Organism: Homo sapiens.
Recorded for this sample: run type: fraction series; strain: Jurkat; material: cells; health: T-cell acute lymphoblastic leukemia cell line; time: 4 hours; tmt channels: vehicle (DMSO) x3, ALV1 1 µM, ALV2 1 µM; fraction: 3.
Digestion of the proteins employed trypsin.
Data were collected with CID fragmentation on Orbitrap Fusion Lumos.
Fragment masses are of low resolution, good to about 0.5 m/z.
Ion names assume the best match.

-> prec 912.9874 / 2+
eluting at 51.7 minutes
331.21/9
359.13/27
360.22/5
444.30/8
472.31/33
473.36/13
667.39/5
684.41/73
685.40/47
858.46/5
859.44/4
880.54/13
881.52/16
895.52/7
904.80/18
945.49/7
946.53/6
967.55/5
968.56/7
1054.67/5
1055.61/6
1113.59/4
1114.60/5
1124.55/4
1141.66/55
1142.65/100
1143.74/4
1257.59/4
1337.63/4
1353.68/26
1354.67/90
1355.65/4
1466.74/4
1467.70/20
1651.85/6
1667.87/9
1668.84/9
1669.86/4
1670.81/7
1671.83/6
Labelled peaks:
| m/z | ion |
|---|---|
| 880.54 | y8 |
| 967.55 | y9 |
| 1054.67 | y10 |
| 1141.66 | y11 |
| 1353.68 | y13 |
| 1466.74 | y14 |
| 359.13 | b1 |
| 472.31 | b2 |
| 858.46 | b6 |
| 945.49 | b7 |
| 331.21 | a1 |
| 444.30 | a2 |
| 1113.59 | a9 |
| 684.41 | y6 or b4 |
| 904.80 | precursor-17^2+ |
| 360.22 | b1 M+1 |
| 473.36 | b2 M+1 |
Proposed sequence: (tmt)-ELPDSSSPVPANNIR (confident)
Elemental formula: C75[13C]4H130N21[15N]O27
Error: +1.2 ppm
Matched intensity: 45%
Bonds covered: 6 of 14
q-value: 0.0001
Organism: Homo sapiens
Precursor neutral mass: 1823.960 Da
Order not shown by the fragments: P3-D4, P8-R15